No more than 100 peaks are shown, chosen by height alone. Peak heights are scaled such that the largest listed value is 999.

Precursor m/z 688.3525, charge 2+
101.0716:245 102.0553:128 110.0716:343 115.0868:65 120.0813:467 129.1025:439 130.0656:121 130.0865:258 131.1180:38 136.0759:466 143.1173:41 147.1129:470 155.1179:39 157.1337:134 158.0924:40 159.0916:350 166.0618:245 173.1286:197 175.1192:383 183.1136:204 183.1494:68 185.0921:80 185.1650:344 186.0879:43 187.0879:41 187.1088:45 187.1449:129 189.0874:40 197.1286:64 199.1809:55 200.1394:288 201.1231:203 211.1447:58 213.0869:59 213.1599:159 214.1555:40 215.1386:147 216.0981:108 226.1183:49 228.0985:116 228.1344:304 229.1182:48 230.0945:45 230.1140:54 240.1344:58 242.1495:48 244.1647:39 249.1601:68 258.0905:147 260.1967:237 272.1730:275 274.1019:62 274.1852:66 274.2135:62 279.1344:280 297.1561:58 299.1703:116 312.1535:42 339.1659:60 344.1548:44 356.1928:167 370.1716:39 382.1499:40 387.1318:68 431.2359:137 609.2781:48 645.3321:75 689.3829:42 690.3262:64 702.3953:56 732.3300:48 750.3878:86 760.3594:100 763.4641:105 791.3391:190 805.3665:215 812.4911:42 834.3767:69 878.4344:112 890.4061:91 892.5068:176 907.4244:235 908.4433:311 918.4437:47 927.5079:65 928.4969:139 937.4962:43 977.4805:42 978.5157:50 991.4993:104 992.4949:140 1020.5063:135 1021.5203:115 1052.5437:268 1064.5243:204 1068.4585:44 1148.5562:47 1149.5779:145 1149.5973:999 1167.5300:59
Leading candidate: NLQIFDVDAANR (0.99)
Formula: C59H94N18O20; Intensity explained: 19%; Protein match: Clathrin heavy chain (Tb10.70.0830, Q38B01); Order taken from the database: N1-L2, V7-D8, A9-N11
Peak assignments:
101.0716  Q immonium
120.0813  F immonium
158.0924  y1-NH3
175.1192  y1
200.1394  a2
228.1344  b2
339.1659  b3-NH3
356.1928  b3
431.2359  y4
645.3321  y6
760.3594  y7
890.4061  y8-NH3
907.4244  y8
1020.5063  y9

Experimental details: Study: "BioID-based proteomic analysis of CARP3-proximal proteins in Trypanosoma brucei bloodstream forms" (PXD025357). Origin (species): Trypanosoma brucei. The study asks which proteins lie close to the flagellar tip protein CARP3, which is needed for social motility and tsetse fly salivary gland colonization in Trypanosoma brucei. Digestion was done with trypsin. The mass spectrometer used for acquisition was Q Exactive. Where isotope peaks gave a fragment's charge, it was converted to its singly charged m/z.